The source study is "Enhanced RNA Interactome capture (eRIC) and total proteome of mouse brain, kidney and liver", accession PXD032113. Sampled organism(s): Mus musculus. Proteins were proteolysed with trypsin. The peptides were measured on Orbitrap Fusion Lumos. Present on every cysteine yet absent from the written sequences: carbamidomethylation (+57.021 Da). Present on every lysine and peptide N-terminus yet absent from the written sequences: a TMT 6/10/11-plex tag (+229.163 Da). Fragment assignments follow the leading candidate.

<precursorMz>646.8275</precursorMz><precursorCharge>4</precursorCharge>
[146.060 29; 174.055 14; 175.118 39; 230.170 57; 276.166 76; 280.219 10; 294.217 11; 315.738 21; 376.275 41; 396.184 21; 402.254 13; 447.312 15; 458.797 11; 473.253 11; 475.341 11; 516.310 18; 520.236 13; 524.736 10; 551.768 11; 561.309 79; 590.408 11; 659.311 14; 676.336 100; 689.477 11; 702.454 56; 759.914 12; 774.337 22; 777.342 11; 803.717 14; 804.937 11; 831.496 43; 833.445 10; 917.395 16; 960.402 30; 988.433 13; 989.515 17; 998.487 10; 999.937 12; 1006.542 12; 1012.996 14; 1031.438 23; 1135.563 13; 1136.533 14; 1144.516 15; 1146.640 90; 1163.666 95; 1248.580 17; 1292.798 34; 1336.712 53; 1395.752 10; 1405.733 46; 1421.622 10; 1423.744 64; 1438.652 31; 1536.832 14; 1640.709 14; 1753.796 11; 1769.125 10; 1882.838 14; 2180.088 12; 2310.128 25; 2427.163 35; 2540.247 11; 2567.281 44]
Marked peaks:
y1 +R 175.118
y2 +T 276.166
y4 +RE 561.309
y5 +D 676.336
y6 2+ +D 396.184
y9 2+ +AGE 524.736
y11 +SL 1248.580
y12 +W[Trp->Kynurenin] 1438.652
y13 2+ +D 777.342
y14 +S 1640.709
y15 +L 1753.796
y16 +E 1882.838
b1 2+ +K 294.217
b2 +D 702.454
b3 +E 831.496
b5 2+ +LS 516.310
b6 +D 1146.640
b7 +W[Trp->Kynurenin] 1336.712
b8 +S 1423.744
b9 +L 1536.832
b15 2180.088
y5-NH3 659.311
y6-NH3 774.337
y8-NH3 960.402
y9-NH3 1031.438
y10-NH3 1144.516
y12-NH3 1421.622
b8-H2O 1405.733
b9-H2O 2+ 759.914
a8 1395.752
intact tag 230.170
Call: KDELSDW[Trp->Kynurenin]SLAGEDDRETR [90%]
Modifications: oxidation to kynurenine on W7 | Chemical formula: C102[13C]8H176N28[15N]2O41 | Calculated mass: 2583.2818 Da | Error: -0.4 ppm | Explained intensity: 62% | Backbone bonds with an ion: 15 of 17 | Protein: RNA-binding protein FXR1 (Fxr1, Q61584) | Location: 445-462